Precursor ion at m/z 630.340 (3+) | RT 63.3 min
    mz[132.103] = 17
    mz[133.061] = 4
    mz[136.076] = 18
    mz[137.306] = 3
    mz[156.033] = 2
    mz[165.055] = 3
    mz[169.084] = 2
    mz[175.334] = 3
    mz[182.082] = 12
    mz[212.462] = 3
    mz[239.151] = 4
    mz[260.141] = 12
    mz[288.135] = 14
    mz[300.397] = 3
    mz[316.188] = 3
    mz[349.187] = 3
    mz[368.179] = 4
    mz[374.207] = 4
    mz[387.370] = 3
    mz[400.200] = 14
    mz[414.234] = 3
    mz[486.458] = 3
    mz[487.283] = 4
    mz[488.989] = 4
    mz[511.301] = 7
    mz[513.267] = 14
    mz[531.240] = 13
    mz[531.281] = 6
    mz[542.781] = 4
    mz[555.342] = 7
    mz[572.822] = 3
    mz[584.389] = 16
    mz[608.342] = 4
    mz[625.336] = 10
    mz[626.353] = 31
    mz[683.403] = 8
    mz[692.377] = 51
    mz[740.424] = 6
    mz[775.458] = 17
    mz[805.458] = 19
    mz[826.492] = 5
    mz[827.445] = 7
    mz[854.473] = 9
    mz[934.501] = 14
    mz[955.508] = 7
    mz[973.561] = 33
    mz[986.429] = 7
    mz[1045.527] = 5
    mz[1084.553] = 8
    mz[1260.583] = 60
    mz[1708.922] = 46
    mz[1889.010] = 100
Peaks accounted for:
182.082,y1 +Y
692.377,y5
805.458,y6 +L
934.501,y7 +E
555.342,b4
683.403,b5 +Q
740.424,b6 +G
827.445,b7 +S
414.234,b7²⁺
955.508,b8 +Q
1084.553,b9 +E
542.781,b9²⁺
854.473,b14²⁺
1045.527,y8-NH3
239.151,b2-NH3
1889.010,parent
511.301,int PREK
136.076,Y immonium
Peptide candidates:
1) VRWLQGSQELPREKY (confidence 0.99)
Formula: C85H133N25O24 | Theoretical neutral mass: 1887.9955 Da | Explained intensity: 44% | Bond coverage: 8 of 14 | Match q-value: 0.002 | Precursor neutral mass: 1887.998 Da | Residues whose order the peaks leave open: V1-L4, P11-K14

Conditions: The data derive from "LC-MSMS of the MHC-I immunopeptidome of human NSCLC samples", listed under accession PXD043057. Organism of origin: Homo sapiens. The sample: material: lung tumor tissue; clinical group: non-small cell lung carcinoma; extract: MHC class I immunoprecipitation (W6/32), eluted peptides. Keep in mind that nobody digested this sample with a protease before measuring it. Data were collected on orbitrap.